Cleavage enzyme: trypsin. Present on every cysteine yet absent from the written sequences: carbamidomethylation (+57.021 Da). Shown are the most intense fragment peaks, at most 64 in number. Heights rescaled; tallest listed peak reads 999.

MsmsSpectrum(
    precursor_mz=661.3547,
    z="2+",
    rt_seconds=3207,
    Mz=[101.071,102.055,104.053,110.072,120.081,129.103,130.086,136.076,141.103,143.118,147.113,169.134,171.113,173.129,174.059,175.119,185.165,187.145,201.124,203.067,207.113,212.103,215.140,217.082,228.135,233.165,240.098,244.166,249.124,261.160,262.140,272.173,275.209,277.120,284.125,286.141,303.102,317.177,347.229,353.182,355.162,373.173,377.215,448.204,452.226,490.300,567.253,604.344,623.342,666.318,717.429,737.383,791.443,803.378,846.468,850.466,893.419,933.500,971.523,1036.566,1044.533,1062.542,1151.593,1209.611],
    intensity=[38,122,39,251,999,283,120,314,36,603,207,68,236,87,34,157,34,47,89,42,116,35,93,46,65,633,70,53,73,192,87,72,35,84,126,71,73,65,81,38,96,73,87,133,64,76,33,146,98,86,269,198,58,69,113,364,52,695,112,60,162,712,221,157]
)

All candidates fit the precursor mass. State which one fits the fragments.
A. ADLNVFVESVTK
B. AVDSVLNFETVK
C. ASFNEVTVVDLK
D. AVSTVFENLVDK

Final answer: B, AVDSVLNFETVK.

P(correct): 0.99
Assigned peaks:
102.055 immonium E
120.081 immonium F
129.103 y1-H2O
130.086 y1-NH3
143.118 a2
147.113 y1
171.113 b2
286.141 b3
347.229 y3
355.162 b4-H2O
373.173 b4
623.342 y5
737.383 y6
850.466 y7
1036.566 y9
1151.593 y10